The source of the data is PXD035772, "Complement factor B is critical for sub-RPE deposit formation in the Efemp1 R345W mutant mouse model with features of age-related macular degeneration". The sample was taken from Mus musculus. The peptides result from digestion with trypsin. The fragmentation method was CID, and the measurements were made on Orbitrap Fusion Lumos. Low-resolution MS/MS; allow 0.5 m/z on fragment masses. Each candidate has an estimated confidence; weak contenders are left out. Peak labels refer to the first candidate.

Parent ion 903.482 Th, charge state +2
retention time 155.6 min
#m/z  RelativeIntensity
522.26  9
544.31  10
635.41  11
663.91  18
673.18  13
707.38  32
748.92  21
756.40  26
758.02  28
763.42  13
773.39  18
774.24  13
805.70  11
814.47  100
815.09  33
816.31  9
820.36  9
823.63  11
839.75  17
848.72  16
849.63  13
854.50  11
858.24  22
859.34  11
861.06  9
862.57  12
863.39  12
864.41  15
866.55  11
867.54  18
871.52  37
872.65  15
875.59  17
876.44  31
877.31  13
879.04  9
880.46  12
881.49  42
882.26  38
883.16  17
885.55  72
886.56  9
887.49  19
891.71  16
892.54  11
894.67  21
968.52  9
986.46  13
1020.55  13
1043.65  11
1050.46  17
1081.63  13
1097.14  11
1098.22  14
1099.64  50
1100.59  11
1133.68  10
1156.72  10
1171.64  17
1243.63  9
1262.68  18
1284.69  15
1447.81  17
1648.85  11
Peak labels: 544.31 is y(4); 673.18 is y(5); 1043.65 is y(8); 1171.64 is y(9); 1284.69 is y(10); 1447.81 is y(11); 522.26 is b(2); 635.41 is b(3); 763.42 is b(4); 1020.55 is b(6); 1133.68 is b(7); 1262.68 is b(8); 875.59 is b(5)-NH3; 864.41 is a(5); 894.67 is p-H2O++
Leading candidate: [TMT6plex]-EYLQEQLEQLQR (prob. 90%)
Chemical formula: C76[13C]4H129N20[15N]O26
Calculated monoisotopic mass: 1804.9522 Da
Bond coverage: 7 of 11
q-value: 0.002
Protein: NF-kappa-B essential modulator (Ikbkg, O88522)
Observed mass: 1804.949 Da
Residues the ladder does not order: E5-Q6, Q9-R12